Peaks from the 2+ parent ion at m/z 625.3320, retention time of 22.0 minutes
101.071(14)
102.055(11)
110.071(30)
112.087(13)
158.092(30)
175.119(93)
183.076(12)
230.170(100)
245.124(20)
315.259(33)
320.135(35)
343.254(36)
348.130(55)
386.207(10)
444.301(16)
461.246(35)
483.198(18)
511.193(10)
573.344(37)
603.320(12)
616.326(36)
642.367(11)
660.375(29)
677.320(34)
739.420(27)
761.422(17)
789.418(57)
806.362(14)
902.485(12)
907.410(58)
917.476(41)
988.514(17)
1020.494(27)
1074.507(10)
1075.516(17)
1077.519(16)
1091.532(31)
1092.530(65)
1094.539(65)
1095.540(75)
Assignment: (tmt)-LTESEQASR (near certain, 99%)
PTMs: a TMT 6/10/11-plex tag on the N-terminus
Share of listed intensity explained: 59%
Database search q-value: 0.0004
Source protein: Nuclear mitotic apparatus protein 1 (Numa1, F1LW91)
Protein positions: 1552-1560
Taxon: Rattus norvegicus
Annotated peaks:
101.071(14) <Imm-Q>
102.055(11) <Imm-E>
110.071(30) <?>
112.087(13) <Imm-R-NH3>
158.092(30) <y1-NH3>
175.119(93) <y1>
183.076(12) <?>
230.170(100) <intact tag>
245.124(20) <y2-NH3>
315.259(33) <a1>
320.135(35) <?>
343.254(36) <b1>
348.130(55) <?>
386.207(10) <?>
444.301(16) <b2>
461.246(35) <y4>
483.198(18) <?>
511.193(10) <?>
573.344(37) <b3>
603.320(12) <?>
616.326(36) <precursor-H2O++>
642.367(11) <b4-H2O>
660.375(29) <b4>
677.320(34) <y6>
739.420(27) <?>
761.422(17) <a5>
789.418(57) <b5>
806.362(14) <y7>
902.485(12) <?>
907.410(58) <y8>
917.476(41) <b6>
988.514(17) <b7>
1020.494(27) <?>
1074.507(10) <?>
1075.516(17) <?>
1077.519(16) <?>
1091.532(31) <?>
1092.530(65) <?>
1094.539(65) <?>
1095.540(75) <?>

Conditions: The biological material was derived from Rattus norvegicus. Protease for the digest: trypsin. The measurements used Q Exactive as the mass spectrometer and HCD for fragmentation.